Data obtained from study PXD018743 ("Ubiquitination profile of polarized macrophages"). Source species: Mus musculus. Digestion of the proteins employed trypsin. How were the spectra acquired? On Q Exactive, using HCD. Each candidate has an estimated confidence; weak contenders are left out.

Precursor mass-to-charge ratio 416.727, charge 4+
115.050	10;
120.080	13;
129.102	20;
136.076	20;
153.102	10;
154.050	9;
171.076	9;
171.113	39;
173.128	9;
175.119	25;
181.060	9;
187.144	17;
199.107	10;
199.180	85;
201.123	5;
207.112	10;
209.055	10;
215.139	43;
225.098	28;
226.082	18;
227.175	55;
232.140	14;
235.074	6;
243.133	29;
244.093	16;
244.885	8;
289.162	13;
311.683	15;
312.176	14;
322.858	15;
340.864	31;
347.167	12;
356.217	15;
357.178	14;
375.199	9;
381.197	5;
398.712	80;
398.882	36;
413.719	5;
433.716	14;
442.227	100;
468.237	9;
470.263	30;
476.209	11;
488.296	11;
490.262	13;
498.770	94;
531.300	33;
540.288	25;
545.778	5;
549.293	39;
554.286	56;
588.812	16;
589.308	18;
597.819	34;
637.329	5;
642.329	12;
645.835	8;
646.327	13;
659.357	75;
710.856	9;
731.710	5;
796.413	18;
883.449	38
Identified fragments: {"175.119": "y1 +R", "289.162": "y2 +N", "531.300": "y3 +K(+114.04)", "659.357": "y4 +Q", "796.413": "y5 +H", "398.712": "y5²⁺", "883.449": "y6 +S", "442.227": "y6²⁺", "498.770": "y7²⁺ +I", "549.293": "y8²⁺ +T", "597.819": "y9²⁺ +P", "398.882": "y9³⁺", "227.175": "b2 +LL", "356.217": "b3 +E", "470.263": "b4 +N", "642.329": "y4-NH3", "433.716": "y6-NH3²⁺", "490.262": "y7-NH3²⁺", "540.288": "y8-H2O²⁺", "588.812": "y9-H2O²⁺", "589.308": "y9-NH3²⁺", "645.835": "y10-H2O²⁺", "646.327": "y10-NH3²⁺", "710.856": "y11-NH3²⁺", "199.180": "a2", "171.113": "PT-CO internal", "173.128": "IS-CO internal", "187.144": "TI-CO internal", "199.107": "PT internal", "201.123": "IS internal", "215.139": "TI internal", "225.098": "SH internal", "226.082": "EN-H2O internal", "243.133": "LE internal", "244.093": "EN internal", "357.178": "LEN internal"}
Peptide matches: {"LLENPTISHQK(+114.04)NR": "almost certain"}
Mods: a diglycine remnant of ubiquitin on K11; Elemental formula: C70H118N24O23; Share of listed intensity explained: 76%; Bonds covered: 11 of 12; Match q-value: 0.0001; Protein match: Condensin complex subunit 1 (Ncapd2, Q8K2Z4); Location: 205-217; Protein's organism: Mus musculus; Measured neutral mass: 1662.879 Da